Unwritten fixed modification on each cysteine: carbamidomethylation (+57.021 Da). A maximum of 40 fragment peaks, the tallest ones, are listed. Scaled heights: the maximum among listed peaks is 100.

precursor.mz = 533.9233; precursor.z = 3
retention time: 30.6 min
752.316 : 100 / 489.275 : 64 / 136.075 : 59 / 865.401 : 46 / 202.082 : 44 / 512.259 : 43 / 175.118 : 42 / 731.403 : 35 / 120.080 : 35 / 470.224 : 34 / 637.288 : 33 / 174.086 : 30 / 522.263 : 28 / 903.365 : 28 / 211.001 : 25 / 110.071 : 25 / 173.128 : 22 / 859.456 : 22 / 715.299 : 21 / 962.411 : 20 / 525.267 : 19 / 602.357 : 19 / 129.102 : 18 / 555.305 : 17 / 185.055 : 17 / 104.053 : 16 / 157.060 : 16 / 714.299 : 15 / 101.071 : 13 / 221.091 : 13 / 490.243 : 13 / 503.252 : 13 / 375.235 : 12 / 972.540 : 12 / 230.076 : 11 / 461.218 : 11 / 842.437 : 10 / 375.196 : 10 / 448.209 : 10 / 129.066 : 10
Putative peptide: DNNM(ox)HIQELNSLR (0.99)
Chemical formula: C64H106N22O24S
Mass error: +0.6 ppm
Bond coverage: 9 of 12
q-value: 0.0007
Identified fragments:
  101.071 imm Q
  104.053 imm M
  110.071 imm H
  175.118 y1
  202.082 a2
  230.076 b2
  375.235 y3
  489.275 y4
  555.305 y9++
  602.357 y5
  731.403 y6
  842.437 y7-NH3
  859.456 y7
  972.540 y8

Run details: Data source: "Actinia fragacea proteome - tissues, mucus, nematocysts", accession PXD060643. The sample was taken from Actinia fragacea. Experimental condition: extract: SDT buffer protein extract, trypsin digest. Proteins were subjected to digestion with trypsin. For these measurements the instrument was Q Exactive HF.